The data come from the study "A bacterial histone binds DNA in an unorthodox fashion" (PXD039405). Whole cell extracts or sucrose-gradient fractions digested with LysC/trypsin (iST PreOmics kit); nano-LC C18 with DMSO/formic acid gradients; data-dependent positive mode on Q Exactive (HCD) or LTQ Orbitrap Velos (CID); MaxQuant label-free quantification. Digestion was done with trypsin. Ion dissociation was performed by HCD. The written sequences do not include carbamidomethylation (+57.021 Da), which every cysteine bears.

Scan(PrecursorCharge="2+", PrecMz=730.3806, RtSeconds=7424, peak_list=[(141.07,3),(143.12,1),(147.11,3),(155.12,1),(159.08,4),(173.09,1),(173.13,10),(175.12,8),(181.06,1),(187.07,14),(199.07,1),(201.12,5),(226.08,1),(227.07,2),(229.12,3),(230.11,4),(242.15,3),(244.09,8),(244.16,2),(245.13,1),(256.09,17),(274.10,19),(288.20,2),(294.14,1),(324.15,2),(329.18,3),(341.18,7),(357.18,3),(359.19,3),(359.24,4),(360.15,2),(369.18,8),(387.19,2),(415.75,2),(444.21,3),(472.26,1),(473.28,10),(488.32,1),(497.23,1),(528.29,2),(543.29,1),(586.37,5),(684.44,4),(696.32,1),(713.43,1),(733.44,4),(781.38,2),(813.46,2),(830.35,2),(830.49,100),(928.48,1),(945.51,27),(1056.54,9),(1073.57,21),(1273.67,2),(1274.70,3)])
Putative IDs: {"GQ[+0.9840]SLQDPFLNALR": "high"}
Modifications: deamidation on Q2
Molecular formula: C64H102N18O21
Monoisotopic mass: 1458.7467 Da
Precursor error: -0.0 ppm
Explained intensity: 86%
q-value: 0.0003
Neutral mass: 1458.747 Da
Order taken from the database: G1-Q2
Assignments:
y7 830.49
y8 945.51
y9 1073.57
b3 274.10
b3-H2O 256.09
b2 187.07
y4 473.28
SL-CO internal 173.13
y9-NH3 1056.54
QD internal 244.09
y1 175.12
b4-H2O 369.18
SL internal 201.12
y5 586.37
a2 159.08
y6 733.44
y3 359.24
SLQD internal 444.21
LQ internal 242.15
LQD internal 357.18
SLQ internal 329.18
a4 359.19
b4 387.19
y2 288.20
y9-H2O++ 528.29
y7++ 415.75
DPF internal 360.15
y7-NH3 813.46
PFLNA internal 543.29
y8-NH3 928.48
PFLN internal 472.26
b5-H2O 497.23
PF internal 245.13